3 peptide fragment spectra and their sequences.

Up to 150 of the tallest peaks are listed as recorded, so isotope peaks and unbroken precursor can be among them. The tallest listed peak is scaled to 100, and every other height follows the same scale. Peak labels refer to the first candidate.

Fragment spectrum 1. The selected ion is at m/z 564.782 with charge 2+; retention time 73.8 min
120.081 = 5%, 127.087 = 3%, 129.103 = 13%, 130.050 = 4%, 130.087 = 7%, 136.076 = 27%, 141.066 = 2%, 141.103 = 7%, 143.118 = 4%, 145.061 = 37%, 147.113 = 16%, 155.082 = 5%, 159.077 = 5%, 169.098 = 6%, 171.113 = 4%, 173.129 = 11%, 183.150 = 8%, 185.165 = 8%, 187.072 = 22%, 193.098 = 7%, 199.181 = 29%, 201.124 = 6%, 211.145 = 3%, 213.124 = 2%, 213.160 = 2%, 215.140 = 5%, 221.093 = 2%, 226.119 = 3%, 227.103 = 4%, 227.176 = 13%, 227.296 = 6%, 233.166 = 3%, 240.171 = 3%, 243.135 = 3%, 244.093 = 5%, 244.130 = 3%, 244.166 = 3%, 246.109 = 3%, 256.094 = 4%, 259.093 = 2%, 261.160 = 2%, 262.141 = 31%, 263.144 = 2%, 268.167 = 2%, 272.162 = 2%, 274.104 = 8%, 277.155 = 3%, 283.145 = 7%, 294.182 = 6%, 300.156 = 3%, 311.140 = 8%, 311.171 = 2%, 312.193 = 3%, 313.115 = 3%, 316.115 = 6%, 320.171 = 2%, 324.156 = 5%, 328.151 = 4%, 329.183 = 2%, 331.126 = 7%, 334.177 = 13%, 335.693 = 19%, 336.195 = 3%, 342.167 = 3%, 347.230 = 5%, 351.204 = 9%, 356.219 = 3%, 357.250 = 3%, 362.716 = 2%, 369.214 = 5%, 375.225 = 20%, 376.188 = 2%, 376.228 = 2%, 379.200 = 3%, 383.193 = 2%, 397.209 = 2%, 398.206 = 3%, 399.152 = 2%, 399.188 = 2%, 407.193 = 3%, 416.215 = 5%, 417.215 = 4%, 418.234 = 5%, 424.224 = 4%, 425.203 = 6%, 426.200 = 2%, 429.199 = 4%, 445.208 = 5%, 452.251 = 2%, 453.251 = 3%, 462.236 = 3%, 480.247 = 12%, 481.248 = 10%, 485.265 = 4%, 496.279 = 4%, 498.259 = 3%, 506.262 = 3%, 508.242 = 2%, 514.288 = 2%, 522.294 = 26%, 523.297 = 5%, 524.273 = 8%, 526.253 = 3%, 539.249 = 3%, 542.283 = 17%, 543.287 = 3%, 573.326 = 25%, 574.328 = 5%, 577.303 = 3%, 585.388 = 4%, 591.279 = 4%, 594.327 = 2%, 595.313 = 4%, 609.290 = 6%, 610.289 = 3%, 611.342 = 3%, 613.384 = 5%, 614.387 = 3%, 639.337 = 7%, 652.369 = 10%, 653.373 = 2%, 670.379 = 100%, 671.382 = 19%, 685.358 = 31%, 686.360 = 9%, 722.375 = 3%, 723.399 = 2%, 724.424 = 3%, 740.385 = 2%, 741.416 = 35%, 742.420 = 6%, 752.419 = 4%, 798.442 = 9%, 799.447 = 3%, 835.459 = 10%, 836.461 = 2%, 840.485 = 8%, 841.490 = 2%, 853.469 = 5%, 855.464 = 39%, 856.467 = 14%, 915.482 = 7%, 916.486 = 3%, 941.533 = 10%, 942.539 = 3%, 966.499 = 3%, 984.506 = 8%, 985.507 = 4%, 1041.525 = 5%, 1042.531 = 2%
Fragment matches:
685.36	y6
798.44	y7
855.46	y8
984.51	y9
1041.53	y10
145.06	b2
274.10	b3
331.13	b4
670.38	b7
498.26	b10^2+
334.18	y6-H2O^2+
966.50	y9-H2O
256.09	b3-H2O
313.12	b4-H2O
426.20	b5-H2O
652.37	b7-H2O
246.11	a3
244.09	int GEG
300.16	int EGI
653.37	b7-H2O 13C
671.38	b7 13C
686.36	y6 13C
799.45	y7 13C
856.47	y8 13C
985.51	y9 13C
1042.53	y10 13C
Possible peptides:
1. SGEGIIITSHD (confidence 99%)
Modified residues: none
Explained intensity: 31%
Backbone bonds with an ion: 7 of 10
Neutral mass: 1127.549 Da

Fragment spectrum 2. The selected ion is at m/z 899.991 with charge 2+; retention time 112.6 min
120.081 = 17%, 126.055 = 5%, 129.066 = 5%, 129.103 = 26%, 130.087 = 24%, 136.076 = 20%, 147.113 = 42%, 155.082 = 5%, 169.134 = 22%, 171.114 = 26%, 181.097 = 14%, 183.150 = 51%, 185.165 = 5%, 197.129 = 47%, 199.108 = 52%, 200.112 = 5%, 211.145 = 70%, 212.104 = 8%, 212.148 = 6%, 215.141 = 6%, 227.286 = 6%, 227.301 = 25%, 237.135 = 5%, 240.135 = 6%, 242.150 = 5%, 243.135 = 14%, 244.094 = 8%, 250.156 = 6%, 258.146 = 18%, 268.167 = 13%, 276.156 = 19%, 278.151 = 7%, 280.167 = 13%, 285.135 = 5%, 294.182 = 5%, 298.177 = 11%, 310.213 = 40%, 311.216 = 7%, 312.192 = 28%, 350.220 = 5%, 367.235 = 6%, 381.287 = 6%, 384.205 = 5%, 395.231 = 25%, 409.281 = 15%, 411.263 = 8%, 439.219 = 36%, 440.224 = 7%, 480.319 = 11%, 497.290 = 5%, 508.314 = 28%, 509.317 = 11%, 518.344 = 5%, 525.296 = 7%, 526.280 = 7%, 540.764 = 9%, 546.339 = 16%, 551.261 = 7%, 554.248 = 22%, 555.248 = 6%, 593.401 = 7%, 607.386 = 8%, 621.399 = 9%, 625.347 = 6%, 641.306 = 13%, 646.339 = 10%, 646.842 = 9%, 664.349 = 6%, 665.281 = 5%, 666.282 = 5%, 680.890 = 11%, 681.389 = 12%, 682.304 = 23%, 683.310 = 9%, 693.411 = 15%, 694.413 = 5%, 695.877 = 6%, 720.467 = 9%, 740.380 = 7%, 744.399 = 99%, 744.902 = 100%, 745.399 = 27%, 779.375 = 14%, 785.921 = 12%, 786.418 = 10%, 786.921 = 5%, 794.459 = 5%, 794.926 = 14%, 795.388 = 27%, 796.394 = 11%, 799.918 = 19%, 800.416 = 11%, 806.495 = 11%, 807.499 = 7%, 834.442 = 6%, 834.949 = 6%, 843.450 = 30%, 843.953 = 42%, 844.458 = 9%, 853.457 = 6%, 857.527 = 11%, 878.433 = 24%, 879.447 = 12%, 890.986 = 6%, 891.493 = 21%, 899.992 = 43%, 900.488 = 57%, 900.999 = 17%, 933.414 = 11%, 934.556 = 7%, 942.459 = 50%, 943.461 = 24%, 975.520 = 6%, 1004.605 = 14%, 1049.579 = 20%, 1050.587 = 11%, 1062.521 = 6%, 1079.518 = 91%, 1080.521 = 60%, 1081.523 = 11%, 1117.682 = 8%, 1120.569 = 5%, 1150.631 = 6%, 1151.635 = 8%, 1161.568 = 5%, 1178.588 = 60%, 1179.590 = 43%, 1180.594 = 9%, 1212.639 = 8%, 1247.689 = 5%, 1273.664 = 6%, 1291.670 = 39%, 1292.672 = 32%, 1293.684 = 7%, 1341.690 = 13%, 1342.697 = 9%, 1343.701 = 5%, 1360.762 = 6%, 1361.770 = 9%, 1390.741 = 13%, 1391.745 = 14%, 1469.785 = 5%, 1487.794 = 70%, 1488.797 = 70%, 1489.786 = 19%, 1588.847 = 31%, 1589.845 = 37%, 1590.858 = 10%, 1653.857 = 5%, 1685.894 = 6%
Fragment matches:
147.11	y1
276.16	y2
439.22	y3
554.25	y4
682.30	y5
795.39	y6
942.46	y7
1079.52	y8
1178.59	y9
1291.67	y10
646.34	y10^2+
1390.74	y11
695.88	y11^2+
1487.79	y12
744.40	y12^2+
1588.85	y13
794.93	y13^2+
1685.89	y14
843.45	y14^2+
211.15	b2
312.19	b3
508.31	b5
621.40	b6
720.47	b7
857.53	b8
1004.61	b9
1117.68	b10
1360.76	b12
680.89	b12^2+
129.10	y1-H2O
130.09	y1-NH3
258.15	y2-H2O
665.28	y5-NH3
1161.57	y9-NH3
1273.66	y10-H2O
1469.79	y12-H2O
785.92	y13-H2O^2+
834.44	y14-H2O^2+
294.18	b3-H2O
183.15	a2
480.32	a5
593.40	a6
890.99	parent-H2O^2+
899.99	parent^2+
169.13	int PV-CO
171.11	int PT-CO
181.10	int PT-H2O
197.13	int PV
199.11	int PT
237.14	int VH
242.15	int IQ
244.09	int QD
280.17	int TPV-H2O
285.14	int HF
298.18	int TPV
310.21	int PVI
350.22	int IVH
384.21	int VHF
395.23	int PTPV
409.28	int PVIV
411.26	int TPVI
497.29	int IVHF
526.28	int HFIQ
546.34	int PVIVH
607.39	int PTPVIV
693.41	int PVIVHF
120.08	imm(F)
136.08	imm(Y)
200.11	int PT 13C
212.15	b2 13C
311.22	int PVI 13C
440.22	y3 13C
509.32	b5 13C
555.25	y4 13C
646.84	y10^2+ 13C
681.39	b12^2+ 13C
683.31	y5 13C
694.41	int PVIVHF 13C
744.90	y12^2+ 13C
745.40	y12^2+ 13C2
786.42	y13-H2O^2+ 13C
786.92	y13-H2O^2+ 13C2
796.39	y6 13C
834.95	y14-H2O^2+ 13C
843.95	y14^2+ 13C
844.46	y14^2+ 13C2
900.49	parent^2+ 13C
943.46	y7 13C
1080.52	y8 13C
1081.52	y8 13C2
1179.59	y9 13C
1180.59	y9 13C2
1292.67	y10 13C
1293.68	y10 13C2
1361.77	b12 13C
1391.75	y11 13C
1488.80	y12 13C
1589.85	y13 13C
1590.86	y13 13C2
Possible peptides:
1. IPTPVIVHFIQDYEK (confidence 99%)
Modified residues: none
Explained intensity: 82%
Backbone bonds with an ion: 14 of 14
Neutral mass: 1797.967 Da

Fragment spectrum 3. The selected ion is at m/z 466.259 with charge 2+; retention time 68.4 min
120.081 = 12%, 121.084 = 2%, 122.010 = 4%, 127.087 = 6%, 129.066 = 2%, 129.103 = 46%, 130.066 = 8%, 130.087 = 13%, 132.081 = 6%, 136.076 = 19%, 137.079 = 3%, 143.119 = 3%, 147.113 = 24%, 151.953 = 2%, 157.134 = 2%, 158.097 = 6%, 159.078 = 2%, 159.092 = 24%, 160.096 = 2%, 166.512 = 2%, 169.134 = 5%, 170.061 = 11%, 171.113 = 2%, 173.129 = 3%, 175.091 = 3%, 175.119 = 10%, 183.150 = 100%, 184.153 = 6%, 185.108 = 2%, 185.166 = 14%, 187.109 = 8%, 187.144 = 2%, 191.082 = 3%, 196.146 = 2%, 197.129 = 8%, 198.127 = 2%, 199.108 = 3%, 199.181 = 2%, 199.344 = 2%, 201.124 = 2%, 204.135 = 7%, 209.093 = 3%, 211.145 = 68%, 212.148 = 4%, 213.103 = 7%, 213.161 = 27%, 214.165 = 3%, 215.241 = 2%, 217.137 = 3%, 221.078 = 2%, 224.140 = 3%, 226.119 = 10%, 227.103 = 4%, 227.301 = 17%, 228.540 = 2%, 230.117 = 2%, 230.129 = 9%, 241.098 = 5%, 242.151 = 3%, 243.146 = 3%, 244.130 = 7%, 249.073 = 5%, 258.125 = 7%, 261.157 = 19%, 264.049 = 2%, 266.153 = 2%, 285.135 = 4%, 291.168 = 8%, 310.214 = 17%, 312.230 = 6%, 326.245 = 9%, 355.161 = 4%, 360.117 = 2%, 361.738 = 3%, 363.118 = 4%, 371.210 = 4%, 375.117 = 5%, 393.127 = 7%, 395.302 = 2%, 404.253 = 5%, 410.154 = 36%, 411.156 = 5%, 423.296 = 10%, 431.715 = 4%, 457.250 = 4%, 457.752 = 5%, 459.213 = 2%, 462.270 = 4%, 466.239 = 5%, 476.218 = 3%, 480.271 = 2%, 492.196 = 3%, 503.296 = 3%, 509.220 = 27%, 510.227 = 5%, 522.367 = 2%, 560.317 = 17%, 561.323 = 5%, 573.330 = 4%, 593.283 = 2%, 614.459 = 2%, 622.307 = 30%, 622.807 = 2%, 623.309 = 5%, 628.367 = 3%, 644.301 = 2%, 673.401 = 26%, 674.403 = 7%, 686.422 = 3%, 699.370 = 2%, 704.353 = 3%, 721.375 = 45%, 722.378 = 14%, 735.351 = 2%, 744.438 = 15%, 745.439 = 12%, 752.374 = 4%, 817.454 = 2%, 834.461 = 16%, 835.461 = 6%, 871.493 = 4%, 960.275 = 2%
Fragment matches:
147.11	y1
261.16	y2
410.15	y3
509.22	y4
622.31	y5
721.38	y6
834.46	y7
211.15	b2
310.21	b3
423.30	b4
522.37	b5
129.10	y1-H2O
130.09	y1-NH3
243.15	y2-H2O
244.13	y2-NH3
393.13	y3-NH3
492.20	y4-NH3
704.35	y6-NH3
183.15	a2
395.30	a4
457.25	parent-H2O^2+
457.75	parent-NH3^2+
185.17	int LV-CO
213.16	int LV
221.08	int VC[+45.9877]-CO
249.07	int VC[+45.9877]
264.05	int C[+45.9877]N
312.23	int VIV
326.25	int LVI
363.12	int VC[+45.9877]N
184.15	a2 13C
212.15	b2 13C
214.17	int LV 13C
411.16	y3 13C
510.23	y4 13C
623.31	y5 13C
722.38	y6 13C
835.46	y7 13C
Possible peptides:
1. PLVIVC[+45.9877]NK (confidence 99%)
Modified residues: methylthio (MMTS) blocking on C6
Explained intensity: 58%
Backbone bonds with an ion: 7 of 7
Neutral mass: 930.503 Da

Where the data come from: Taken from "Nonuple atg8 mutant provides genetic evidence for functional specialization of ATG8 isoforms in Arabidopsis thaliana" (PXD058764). Taxonomy: Arabidopsis thaliana. Experimental condition: strain: Col-0; material: seedlings, 7-day-old; extract: streptavidin pull-down of biotinylated proteins, on-bead trypsin digest. Proteins were cut into peptides with trypsin. MS/MS on Orbitrap Exploris 480, fragmentation by HCD.